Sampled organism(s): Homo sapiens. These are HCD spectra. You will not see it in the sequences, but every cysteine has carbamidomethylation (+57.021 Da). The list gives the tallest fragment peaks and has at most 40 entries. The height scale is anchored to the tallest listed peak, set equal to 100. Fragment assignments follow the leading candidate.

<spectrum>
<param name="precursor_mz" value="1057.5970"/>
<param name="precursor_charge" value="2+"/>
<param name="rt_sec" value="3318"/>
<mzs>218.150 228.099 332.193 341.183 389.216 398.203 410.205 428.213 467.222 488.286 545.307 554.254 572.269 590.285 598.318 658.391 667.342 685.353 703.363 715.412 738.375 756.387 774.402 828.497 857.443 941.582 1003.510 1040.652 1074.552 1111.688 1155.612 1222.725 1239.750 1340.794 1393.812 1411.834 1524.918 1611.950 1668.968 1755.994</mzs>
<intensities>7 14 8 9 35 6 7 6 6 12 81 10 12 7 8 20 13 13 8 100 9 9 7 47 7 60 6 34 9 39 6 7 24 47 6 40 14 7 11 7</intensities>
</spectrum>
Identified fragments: 715.412 = y_8, 545.307 = y_6, 941.582 = y_10, 828.497 = y_9, 1340.794 = y_14, 1411.834 = y_15, 1111.688 = y_12, 389.216 = y_4, 1040.652 = y_11, 1239.750 = y_13, 658.391 = y_7, 228.099 = b_3-H2O, 1524.918 = y_16, 685.353 = b_8-H2O, 488.286 = y_5, 572.269 = b_7-H2O, 1668.968 = y_18, 756.387 = b_9-H2O, 1074.552 = b_12, 341.183 = b_4-H2O, 703.363 = b_8, 332.193 = y_3, 1222.725 = y_13-NH3, 1611.950 = y_17, 218.150 = y_2, 1755.994 = y_19, 857.443 = b_10-H2O, 590.285 = b_7, 774.402 = b_9, 1155.612 = b_13-H2O, 1393.812 = y_15-H2O, 428.213 = b_5-H2O, 1003.510 = b_11
Sequences that fit:
1. ASSLSGSLATQAVLLGIGVGNAK (very high)
PTMs: none
Elemental formula: C91H160N26O31
Monoisotopic mass: 2113.1743 Da
Mass error: +2.4 ppm
Share of listed intensity explained: 93%
Bond coverage: 18 of 22
Species: Homo sapiens
Neutral mass: 2113.179 Da
Order not fixed by the main ion series: A1-L4, A22-K23